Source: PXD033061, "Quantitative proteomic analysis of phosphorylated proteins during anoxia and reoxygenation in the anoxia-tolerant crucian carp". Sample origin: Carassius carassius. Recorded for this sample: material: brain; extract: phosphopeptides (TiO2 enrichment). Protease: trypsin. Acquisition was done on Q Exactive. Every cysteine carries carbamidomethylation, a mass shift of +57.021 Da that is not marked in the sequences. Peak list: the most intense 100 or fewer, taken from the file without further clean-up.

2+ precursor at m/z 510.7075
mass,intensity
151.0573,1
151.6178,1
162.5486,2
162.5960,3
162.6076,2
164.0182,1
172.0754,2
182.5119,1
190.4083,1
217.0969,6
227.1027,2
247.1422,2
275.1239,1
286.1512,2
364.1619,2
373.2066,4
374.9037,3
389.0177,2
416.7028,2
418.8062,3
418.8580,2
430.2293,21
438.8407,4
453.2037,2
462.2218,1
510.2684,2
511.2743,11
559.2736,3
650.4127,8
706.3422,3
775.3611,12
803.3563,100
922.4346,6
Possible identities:
- FS(+79.97)FEGPEK (confident)
Monoisotopic mass: 1019.4001 Da; Mass error: +0.3 ppm; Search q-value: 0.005; Peptide ends: one end was not made by the enzyme
Fragment ions: 430.2293 y4 | 775.3611 y7-H3PO4 | 217.0969 b2-H3PO4 | 373.2066 y3 | 559.2736 y5 | 706.3422 y6 | 364.1619 b3-H3PO4